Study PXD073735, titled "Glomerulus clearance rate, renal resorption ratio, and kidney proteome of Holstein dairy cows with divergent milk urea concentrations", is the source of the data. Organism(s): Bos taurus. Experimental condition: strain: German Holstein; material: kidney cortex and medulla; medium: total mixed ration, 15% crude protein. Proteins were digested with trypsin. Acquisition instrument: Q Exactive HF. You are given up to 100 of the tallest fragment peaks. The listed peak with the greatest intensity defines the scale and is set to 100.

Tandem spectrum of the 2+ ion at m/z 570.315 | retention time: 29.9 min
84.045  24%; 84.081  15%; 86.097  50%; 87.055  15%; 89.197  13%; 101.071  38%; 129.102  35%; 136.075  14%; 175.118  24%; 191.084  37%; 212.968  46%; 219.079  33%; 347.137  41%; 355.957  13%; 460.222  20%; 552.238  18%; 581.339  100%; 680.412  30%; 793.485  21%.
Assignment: M(ox)AQLVPSHIK, probability 0.90
Formula: C50H86N14O14S
Calculated monoisotopic mass: 1138.6169 Da
Matched intensity: 76%
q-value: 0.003
From protein: Epoxide hydrolase 1 (EPHX1, A0A3Q1M9R4)
Position in protein: 294-303
Taxon: Bos taurus
Specificity: one end was not made by the enzyme
Ion assignments: Imm-Q-NH3 (84.045), Imm-K-NH3 (84.081), Imm-L/I (86.097), Imm-Q (101.071), y1-H2O (129.102), a2 (191.084), b2 (219.079), b3 (347.137), b4 (460.222), y5 (581.339), y6 (680.412), y7 (793.485)